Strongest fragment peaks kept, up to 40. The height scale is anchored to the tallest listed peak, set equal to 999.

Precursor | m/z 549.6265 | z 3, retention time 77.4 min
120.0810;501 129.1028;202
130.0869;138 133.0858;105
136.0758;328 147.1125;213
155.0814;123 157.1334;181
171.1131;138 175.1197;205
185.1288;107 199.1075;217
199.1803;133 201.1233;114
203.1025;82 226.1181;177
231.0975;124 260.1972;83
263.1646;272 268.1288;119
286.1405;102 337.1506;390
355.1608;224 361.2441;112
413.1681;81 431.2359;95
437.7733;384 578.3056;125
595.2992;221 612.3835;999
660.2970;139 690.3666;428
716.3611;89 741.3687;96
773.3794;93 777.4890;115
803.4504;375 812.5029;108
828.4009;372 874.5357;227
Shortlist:
1) GPGYLGDIAIDDVTLK | 99%
Modified residues: none
Formula: C74H119N17O25
Precursor error: +0.8 ppm
Explained intensity: 28%
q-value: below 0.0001
Taxon: Homo sapiens
Assignments:
120.0810;501 [?] 129.1028;202 [y(1)-18]
130.0869;138 [y(1)-17] 133.0858;105 [?]
136.0758;328 [Y immonium] 147.1125;213 [y(1)]
155.0814;123 [b(2)] 157.1334;181 [?]
171.1131;138 [?] 175.1197;205 [?]
185.1288;107 [?] 199.1075;217 [?]
199.1803;133 [?] 201.1233;114 [?]
203.1025;82 [?] 226.1181;177 [?]
231.0975;124 [?] 260.1972;83 [y(2)]
263.1646;272 [?] 268.1288;119 [?]
286.1405;102 [internal LGD] 337.1506;390 [?]
355.1608;224 [?] 361.2441;112 [y(3)]
413.1681;81 [?] 431.2359;95 [?]
437.7733;384 [?] 578.3056;125 [?]
595.2992;221 [?] 612.3835;999 [?]
660.2970;139 [b(7)] 690.3666;428 [y(6)]
716.3611;89 [?] 741.3687;96 [?]
773.3794;93 [b(8)] 777.4890;115 [?]
803.4504;375 [y(7)] 812.5029;108 [?]
828.4009;372 [?] 874.5357;227 [?]

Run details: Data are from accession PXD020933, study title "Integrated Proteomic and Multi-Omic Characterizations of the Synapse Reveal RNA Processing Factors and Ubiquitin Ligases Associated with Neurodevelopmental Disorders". Species in the dataset: Homo sapiens and Mus musculus. Conditions of this sample: strain: hiPSC-derived induced neurons; material: induced neurons; time: 3 weeks; extract: postsynaptic density fraction. Enzymatic digestion was performed using trypsin. These are HCD spectra acquired on Q Exactive.